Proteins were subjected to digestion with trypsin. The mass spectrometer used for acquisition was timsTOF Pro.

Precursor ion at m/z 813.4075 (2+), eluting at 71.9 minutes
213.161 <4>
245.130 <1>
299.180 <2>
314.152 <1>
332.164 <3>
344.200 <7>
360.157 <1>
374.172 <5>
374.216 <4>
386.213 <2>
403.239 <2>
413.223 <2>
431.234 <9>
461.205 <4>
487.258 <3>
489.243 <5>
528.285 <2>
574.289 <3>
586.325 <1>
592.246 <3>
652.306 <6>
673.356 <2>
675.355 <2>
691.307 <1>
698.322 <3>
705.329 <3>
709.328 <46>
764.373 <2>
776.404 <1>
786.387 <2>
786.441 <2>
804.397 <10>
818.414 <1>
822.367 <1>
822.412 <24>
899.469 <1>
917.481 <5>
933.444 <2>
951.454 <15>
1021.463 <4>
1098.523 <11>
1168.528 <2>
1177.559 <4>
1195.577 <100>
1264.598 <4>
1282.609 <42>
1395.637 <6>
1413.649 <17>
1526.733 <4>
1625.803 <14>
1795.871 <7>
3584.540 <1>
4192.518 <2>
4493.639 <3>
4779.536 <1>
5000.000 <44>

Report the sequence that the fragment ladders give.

For the precursor at m/z 813.4075 in charge state 2+, the neutral mass is 1624.800 Da.

y series (read from the C-terminus; start 19.018, water plus a proton):
y? 374.216: +355.198 = a gap, left open
y? 489.243: +115.027 = D
y? 652.306: +163.063 = Y
y? 709.328: +57.022 = G
y? 822.412: +113.084 = L/I
y? 951.454: +129.042 = E
y? 1098.523: +147.069 = F
y? 1195.577: +97.054 = P
y? 1282.609: +87.032 = S
y? 1413.649: +131.040 = M
y? 1526.733: +113.084 = L/I
Between the last y ion and the whole peptide (MH+): 99.07 = V

b ladder, read from the N-terminal end, beginning with a proton (1.007):
b2 213.161: +212.154 = possibly L/I + V
b3 344.200: +131.039 = M
b4 431.234: +87.034 = S
b5 528.285: +97.051 = P
b6 675.355: +147.070 = F
b7 804.397: +129.042 = E
b8 917.481: +113.084 = L/I

So far the sequence reads VLMSPFELGYD(355.198 Da), with masses in place of the unread parts. L stands for leucine or isoleucine, which have the same mass.

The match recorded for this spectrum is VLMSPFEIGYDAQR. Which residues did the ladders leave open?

- AQR: calculated 355.197, observed 355.198
The whole peptide comes to 1624.792 Da, against 1624.800 measured.

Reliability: 99%
Peak labels: 213.161 b2; 245.130 int(LM); 314.152 int(LMS-H2O); 332.164 int(LMS); 344.200 b3; 374.172 int(PFE); 374.216 y3; 403.239 a4; 413.223 b4-H2O; 431.234 b4; 461.205 int(SPFE); 487.258 int(PFEI); 489.243 y4; 528.285 b5; 652.306 y5; 675.355 b6; 698.322 y12-H2O^2; 709.328 y6; 776.404 a7; 786.387 b7-H2O; 804.397 b7; 822.412 y7; 899.469 b8-H2O; 917.481 b8; 933.444 y8-H2O; 951.454 y8; 1098.523 y9; 1177.559 y10-H2O; 1195.577 y10; 1264.598 y11-H2O; 1282.609 y11; 1395.637 y12-H2O; 1413.649 y12; 1526.733 y13; 1625.803 prec